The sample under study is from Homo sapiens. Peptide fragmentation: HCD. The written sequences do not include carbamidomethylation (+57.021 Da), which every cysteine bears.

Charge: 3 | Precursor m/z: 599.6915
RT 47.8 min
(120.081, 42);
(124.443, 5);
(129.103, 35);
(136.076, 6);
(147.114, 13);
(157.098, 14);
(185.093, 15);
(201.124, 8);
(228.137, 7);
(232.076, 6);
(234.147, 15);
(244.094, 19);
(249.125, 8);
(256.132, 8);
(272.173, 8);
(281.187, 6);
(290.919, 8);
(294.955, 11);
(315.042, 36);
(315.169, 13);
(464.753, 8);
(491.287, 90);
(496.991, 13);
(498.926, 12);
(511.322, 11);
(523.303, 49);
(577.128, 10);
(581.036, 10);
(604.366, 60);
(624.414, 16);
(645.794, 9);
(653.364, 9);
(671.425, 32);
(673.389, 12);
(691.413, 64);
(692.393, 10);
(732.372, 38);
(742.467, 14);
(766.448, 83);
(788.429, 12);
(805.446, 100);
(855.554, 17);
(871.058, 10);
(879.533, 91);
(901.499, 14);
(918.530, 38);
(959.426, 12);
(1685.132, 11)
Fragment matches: 805.446: y(8), 879.533: b(9), 491.287: y(5), 766.448: b(8), 604.366: y(6), 918.530: y(9), 129.103: y(1)-H2O, 624.414: int PKATLI, 185.093: b(2), 234.147: y(2), 157.098: a(2), 901.499: y(9)-NH3, 315.169: int LNS, 147.114: y(1), 673.389: y(7)-H2O, 653.364: b(7), 201.124: int SI, 256.132: b(3), 228.137: a(3)
Call: SPAPKATLILNSIGSLSK
Match confidence: 99%
Modified residues: none
Formula: C80H141N21O25
Calculated monoisotopic mass: 1796.0407 Da
Precursor error: +6.6 ppm
Share of listed intensity explained: 56%
Backbone bonds with an ion: 10 of 17
Source protein: Transcription factor 19 (TCF19, Q9Y242)